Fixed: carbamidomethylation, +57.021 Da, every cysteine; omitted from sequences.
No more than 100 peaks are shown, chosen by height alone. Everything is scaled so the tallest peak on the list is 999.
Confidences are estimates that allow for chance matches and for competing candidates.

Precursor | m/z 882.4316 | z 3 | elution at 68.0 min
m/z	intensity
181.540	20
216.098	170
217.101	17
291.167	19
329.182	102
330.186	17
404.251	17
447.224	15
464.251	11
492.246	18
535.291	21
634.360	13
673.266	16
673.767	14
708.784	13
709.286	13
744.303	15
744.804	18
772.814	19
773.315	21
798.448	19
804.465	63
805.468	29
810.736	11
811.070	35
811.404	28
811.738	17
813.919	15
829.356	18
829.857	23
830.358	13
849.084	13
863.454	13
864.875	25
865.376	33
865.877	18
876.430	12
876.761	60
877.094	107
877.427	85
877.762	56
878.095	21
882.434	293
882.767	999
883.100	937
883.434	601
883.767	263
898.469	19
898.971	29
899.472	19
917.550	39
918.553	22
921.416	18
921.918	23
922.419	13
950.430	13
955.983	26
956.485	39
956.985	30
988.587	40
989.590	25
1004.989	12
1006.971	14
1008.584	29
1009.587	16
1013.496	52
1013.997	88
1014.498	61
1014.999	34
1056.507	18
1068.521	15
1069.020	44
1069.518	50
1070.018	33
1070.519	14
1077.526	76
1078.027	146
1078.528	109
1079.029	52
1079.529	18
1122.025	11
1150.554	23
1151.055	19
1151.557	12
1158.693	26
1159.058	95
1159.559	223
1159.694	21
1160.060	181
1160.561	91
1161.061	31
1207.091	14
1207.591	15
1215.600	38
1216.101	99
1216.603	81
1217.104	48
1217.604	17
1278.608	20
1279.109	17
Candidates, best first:
#1 TNLYQDDAVTGEAAGLALGLVMLGSK, carrying a calcium ion in place of two protons (+37.947 Da) at an undetermined site, 90%
From protein: 26S proteasome non-ATPase regulatory subunit 1 (PSMD1, Q99460)
Protein positions: 499-524
Species: Homo sapiens
Peak annotations:
  882.434 p^3+
  1159.559 y23^2+ isotope
  1160.060 y23^2+ 2nd isotope
  216.098 b2
  1078.027 y22^2+ isotope
  1078.528 y22^2+ 2nd isotope
  877.094 p-17^3+ isotope
  329.182 b3
  1216.101 y24^2+ isotope
  1159.058 y23^2+
  1160.561 y23^2+ 3rd isotope
  1013.997 y21^2+ isotope
  877.427 p-17^3+ 2nd isotope
  1216.603 y24^2+ 2nd isotope
  1077.526 y22^2+
  804.465 y8
  1014.498 y21^2+ 2nd isotope
  876.761 p-17^3+
  877.762 p-17^3+ 3rd isotope
  1079.029 y22^2+ 3rd isotope
  1013.496 y21^2+
  1069.518 y22-17^2+ isotope
  1217.104 y24^2+ 3rd isotope
  1069.020 y22-17^2+
  988.587 y10
  956.485 y20^2+ isotope
  917.550 y9
  1215.600 y24^2+
  1014.999 y21^2+ 3rd isotope
  1070.018 y22-17^2+ 2nd isotope
  956.985 y20^2+ 2nd isotope
  805.468 y8 isotope
  898.971 y19^2+ isotope
  1158.693 y12
  955.983 y20^2+
  989.590 y10 isotope
  1150.554 y23-17^2+
  918.553 y9 isotope
  1159.694 y12 isotope
  535.291 y5
  898.469 y19^2+
  1151.055 y23-17^2+ isotope
  899.472 y19^2+ 2nd isotope
  291.167 y3
  492.246 b4
  330.186 b3 isotope
  217.101 b2 isotope
  404.251 y4
  1068.521 y22-18^2+
  1207.591 y24-17^2+ isotope
  1207.091 y24-17^2+
  1070.519 y22-17^2+ 3rd isotope
  634.360 y6
  1151.557 y23-17^2+ 2nd isotope
  876.430 p-18^3+
  1004.989 y21-17^2+
  810.736 y24^3+
  464.251 a4

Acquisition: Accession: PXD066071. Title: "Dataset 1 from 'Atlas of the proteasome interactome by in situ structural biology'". Sampled organism(s): Homo sapiens. Recorded for this sample: treatment: in situ SDA crosslinking with UV; fraction: SEC fraction 5. Protease: trypsin. The measurements were made on Orbitrap Eclipse.